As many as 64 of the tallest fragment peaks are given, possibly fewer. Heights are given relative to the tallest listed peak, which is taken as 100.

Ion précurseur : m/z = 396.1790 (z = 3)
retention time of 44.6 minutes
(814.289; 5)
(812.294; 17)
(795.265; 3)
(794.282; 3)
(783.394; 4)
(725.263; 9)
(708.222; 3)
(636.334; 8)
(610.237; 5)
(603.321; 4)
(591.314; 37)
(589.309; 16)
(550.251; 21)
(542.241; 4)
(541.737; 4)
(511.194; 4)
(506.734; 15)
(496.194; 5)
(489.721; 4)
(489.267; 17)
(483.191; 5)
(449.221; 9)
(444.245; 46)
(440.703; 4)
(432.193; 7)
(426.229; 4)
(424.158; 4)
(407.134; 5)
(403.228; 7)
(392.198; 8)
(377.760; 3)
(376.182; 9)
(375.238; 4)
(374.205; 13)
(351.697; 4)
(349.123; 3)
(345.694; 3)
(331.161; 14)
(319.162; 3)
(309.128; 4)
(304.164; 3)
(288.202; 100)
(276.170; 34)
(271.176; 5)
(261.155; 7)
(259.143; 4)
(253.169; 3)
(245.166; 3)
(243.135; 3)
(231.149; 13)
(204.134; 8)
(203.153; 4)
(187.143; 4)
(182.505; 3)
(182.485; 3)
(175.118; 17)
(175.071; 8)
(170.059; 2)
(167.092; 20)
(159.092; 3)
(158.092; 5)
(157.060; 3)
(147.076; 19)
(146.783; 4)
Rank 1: SSDNH(cam)WDLR [90%]
Molecular formula: C49H71N17O18 | Mass error: -0.9 ppm | Intensity explained: 43% | Bonds covered: 8 of 8 | Precursor neutral mass: 1185.515 Da | Order not shown by the fragments: none
Peaks accounted for:
* 147.076 = a2
* 157.060 = b2-H2O
* 158.092 = y1-NH3
* 159.092 = imm. W
* 175.071 = b2
* 175.118 = y1
* 271.176 = y2-NH3
* 288.202 = y2
* 392.198 = y5^2
* 403.228 = y3
* 424.158 = internal DNH(cam)
* 440.703 = y6-NH3^2
* 449.221 = y6^2
* 496.194 = internal H(cam)WD
* 506.734 = y7^2
* 541.737 = y8-NH3^2
* 542.241 = y8-NH3^2 M+1
* 550.251 = y8^2
* 589.309 = y4
* 610.237 = internal DNH(cam)W
* 783.394 = y5

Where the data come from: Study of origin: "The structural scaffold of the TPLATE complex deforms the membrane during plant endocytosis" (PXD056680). Sample from Arabidopsis thaliana. Cleaved with trypsin.